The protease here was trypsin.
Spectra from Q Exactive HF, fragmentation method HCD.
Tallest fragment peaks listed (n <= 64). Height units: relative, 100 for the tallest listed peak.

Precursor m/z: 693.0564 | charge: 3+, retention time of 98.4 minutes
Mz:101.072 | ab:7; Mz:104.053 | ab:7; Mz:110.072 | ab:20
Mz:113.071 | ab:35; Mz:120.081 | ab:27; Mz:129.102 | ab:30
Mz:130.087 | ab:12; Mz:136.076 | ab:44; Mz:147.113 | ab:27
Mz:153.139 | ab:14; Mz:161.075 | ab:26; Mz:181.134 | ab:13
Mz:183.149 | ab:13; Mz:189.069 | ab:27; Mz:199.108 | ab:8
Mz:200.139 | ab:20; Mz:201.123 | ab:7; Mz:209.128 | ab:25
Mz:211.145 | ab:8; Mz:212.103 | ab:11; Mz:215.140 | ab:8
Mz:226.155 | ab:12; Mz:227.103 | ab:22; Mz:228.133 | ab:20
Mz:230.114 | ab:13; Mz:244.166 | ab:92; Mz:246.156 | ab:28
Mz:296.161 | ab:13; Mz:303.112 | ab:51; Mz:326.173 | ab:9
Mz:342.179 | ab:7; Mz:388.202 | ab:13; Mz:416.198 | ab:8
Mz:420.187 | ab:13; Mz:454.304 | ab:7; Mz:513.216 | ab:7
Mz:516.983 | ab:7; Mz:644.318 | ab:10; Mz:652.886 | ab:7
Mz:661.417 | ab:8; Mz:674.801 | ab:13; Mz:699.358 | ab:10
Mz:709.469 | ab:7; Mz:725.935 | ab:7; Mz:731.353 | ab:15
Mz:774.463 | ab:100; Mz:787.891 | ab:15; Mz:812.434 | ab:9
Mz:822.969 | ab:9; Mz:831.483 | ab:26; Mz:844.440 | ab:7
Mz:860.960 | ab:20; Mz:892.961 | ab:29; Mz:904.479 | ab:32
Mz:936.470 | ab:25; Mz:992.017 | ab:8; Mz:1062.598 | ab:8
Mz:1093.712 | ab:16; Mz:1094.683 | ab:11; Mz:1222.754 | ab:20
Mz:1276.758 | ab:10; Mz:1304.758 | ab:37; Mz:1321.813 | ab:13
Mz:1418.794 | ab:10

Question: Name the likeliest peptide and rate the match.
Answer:
1) GMNLNPEVEGTLIRVPIPK: confident

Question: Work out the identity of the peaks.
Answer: y1 = 147.113; y2 = 244.166; y4 = 454.304; y6 = 709.469; y10 = 1093.712; y11 = 1222.754; y12 = 1321.813; y12++ = 661.417; y13++ = 725.935; y14++ = 774.463; y15++ = 831.483; b2 = 189.069; b3 = 303.112; b4 = 416.198; b15++ = 812.434; b16++ = 860.960; y1-H2O = 129.102; y1-NH3 = 130.087; y2-H2O = 226.155; y15-NH3++ = 822.969; b5-NH3 = 513.216; a2 = 161.075; a4 = 388.202; int(PI-CO) = 183.149; int(PE-CO) = 199.108; int(NL-CO) = 200.139; int(PI) = 211.145; int(NP) = 212.103; int(TL) = 215.140; int(PE) = 227.103; int(NL) = 228.133; int(PEV) = 326.173; int(NLN) = 342.179; imm(M) = 104.053

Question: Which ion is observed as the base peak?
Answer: Assignment for m/z 774.463: y14++, i.e. the last 14 residues (PEVEGTLIRVPIPK), charge 2+.

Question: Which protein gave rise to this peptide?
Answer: Ribosome-recycling factor, mitochondrial (Mrrf, Q9D6S7), residues 166 to 184.

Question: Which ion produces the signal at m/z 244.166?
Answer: The signal at m/z 244.166 corresponds to y2, namely the last 2 residues (PK), charge 1+.

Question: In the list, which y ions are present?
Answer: y1, y2, y4, y6, y10, y11, y12, y13, y14 and y15.